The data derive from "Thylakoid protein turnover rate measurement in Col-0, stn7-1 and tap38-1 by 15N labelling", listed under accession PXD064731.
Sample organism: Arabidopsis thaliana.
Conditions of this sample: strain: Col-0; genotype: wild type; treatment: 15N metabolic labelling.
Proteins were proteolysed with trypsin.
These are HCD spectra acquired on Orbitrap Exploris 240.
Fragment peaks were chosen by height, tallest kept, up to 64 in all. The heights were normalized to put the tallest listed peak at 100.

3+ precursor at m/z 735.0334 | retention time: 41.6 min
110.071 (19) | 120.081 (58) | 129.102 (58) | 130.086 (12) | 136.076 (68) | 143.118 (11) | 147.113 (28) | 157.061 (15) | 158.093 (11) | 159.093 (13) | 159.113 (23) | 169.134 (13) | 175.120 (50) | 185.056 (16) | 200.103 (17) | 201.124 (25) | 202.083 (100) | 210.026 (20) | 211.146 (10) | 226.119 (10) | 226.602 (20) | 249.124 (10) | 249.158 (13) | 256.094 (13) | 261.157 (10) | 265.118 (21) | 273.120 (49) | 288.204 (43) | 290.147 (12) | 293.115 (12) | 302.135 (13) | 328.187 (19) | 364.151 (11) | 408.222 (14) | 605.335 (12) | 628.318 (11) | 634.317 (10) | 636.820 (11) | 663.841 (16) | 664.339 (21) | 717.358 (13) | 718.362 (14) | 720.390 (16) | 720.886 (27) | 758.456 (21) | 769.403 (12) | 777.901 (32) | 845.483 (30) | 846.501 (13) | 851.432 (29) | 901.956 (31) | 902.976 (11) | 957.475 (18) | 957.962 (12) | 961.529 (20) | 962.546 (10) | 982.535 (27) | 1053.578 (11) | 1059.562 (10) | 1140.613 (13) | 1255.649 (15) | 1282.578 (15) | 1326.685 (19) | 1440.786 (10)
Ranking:
#1 SNAQTFDIADSAHSGLVNTVR, probability 99%
Modifications: none
Calculated monoisotopic mass: 2202.0665 Da
Precursor mass error: +5.4 ppm
Observed mass: 2202.078 Da
Fragment ions:
175.120: y(1)
758.456: y(7)
845.483: y(8)
982.535: y(9)
1053.578: y(10)
1140.613: y(11)
1255.649: y(12)
628.318: y(12) 2+
1326.685: y(13)
663.841: y(13) 2+
720.390: y(14) 2+
777.901: y(15) 2+
851.432: y(16) 2+
901.956: y(17) 2+
202.083: b(2)
273.120: b(3)
158.093: y(1)-NH3
957.475: y(18)-NH3 2+
185.056: b(2)-NH3
256.094: b(3)-NH3
200.103: int(AQ)
201.124: int(TV)
249.124: int(TF)
364.151: int(TFD)
110.071: imm H
120.081: imm F
664.339: y(13) 2+ iso1
720.886: y(14) 2+ iso1